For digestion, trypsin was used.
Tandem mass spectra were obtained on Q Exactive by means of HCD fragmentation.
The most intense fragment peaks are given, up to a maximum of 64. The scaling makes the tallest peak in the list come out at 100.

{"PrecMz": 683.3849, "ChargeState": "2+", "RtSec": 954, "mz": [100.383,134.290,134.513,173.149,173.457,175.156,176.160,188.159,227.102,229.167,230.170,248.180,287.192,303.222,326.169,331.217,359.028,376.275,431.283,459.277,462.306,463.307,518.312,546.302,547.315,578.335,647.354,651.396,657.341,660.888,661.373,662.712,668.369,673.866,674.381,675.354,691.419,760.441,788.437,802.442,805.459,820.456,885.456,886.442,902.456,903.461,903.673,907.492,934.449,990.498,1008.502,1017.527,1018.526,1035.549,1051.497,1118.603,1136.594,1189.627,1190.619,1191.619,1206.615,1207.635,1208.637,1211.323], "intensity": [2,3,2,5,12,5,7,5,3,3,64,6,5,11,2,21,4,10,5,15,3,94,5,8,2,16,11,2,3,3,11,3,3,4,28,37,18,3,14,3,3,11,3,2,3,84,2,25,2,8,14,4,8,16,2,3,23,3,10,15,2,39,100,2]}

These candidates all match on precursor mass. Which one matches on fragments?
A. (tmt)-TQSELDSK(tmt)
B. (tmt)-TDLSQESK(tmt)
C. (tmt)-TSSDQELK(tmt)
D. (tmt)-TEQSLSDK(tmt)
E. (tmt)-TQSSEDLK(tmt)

A
Matched b and y ions: 14 for A, 6 for B, 4 for C, 8 for D and 8 for E.

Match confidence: secure
Peaks accounted for:
- 463.31: y2
- 903.46: b6
- 230.17: intact tag
- 675.35: b4
- 674.38: prec-H2O++
- 907.49: y6
- 331.22: b1
- 691.42: y4
- 578.34: y3
- 1035.55: y7
- 459.28: b2
- 788.44: b5
- 303.22: a1
- 647.35: a4
- 820.46: y5
- 376.28: y1
- 546.30: b3
- 990.50: b7
- 1018.53: y7-NH3
- 431.28: a2
- 518.31: a3
- 885.46: b6-H2O
- 802.44: y5-H2O
- 657.34: b4-H2O
- 760.44: a5
- 886.44: b6-NH3